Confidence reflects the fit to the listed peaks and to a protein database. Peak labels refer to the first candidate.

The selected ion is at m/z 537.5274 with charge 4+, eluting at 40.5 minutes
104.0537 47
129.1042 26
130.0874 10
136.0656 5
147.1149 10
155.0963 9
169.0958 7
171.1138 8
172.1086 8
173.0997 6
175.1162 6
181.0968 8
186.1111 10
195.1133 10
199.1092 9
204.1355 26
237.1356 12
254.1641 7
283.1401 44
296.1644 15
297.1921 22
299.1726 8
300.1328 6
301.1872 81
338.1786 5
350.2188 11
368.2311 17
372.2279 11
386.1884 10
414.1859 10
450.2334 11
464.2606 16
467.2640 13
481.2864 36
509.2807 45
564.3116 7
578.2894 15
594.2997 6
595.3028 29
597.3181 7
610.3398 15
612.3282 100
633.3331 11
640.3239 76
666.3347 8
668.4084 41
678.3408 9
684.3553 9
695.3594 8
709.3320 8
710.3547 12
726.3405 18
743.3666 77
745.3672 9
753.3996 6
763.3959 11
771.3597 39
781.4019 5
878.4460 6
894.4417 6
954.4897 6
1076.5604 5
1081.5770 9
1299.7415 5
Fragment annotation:
a6	612.3282
y3	301.1872
a7	743.3666
b6	640.3239
imm. M	104.0537
b5	509.2807
internal-PGQ	283.1401
y7	668.4084
b7	771.3597
a5	481.2864
y2	204.1355
y1-18	129.1042
internal-PAK	297.1921
internal-PAKA	368.2311
y9^2	464.2606
b2-17	237.1356
y4	372.2279
internal-PPTPG	450.2334
b7^2	386.1884
y1-17	130.0874
y1	147.1149
y11	1081.5770
b2	254.1641
Candidates: {"RPSPAMMPPTPGQMPAKAPGK": "very high"}
Mods: none
Molecular formula: C93H155N27O25S3
Monoisotopic mass: 2146.0850 Da
Precursor mass error: -2.1 ppm
Species: Corynebacterium glutamicum
Observed mass: 2146.080 Da
Residues whose order the peaks leave open: R1-P2, S3-A5, P8-T10, P11-G12, Q13-M14, P15-K17

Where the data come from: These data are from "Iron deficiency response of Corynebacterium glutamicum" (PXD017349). The specimen is from Corynebacterium glutamicum ATCC 13032. Sample conditions: strain: ATCC 13032; genotype: wild type; material: cells; medium: glucose minimal medium; time: late exponential phase; treatment: regular iron; dose: 36 µM iron. Protein digestion was performed with trypsin. Acquired on TripleTOF 6600.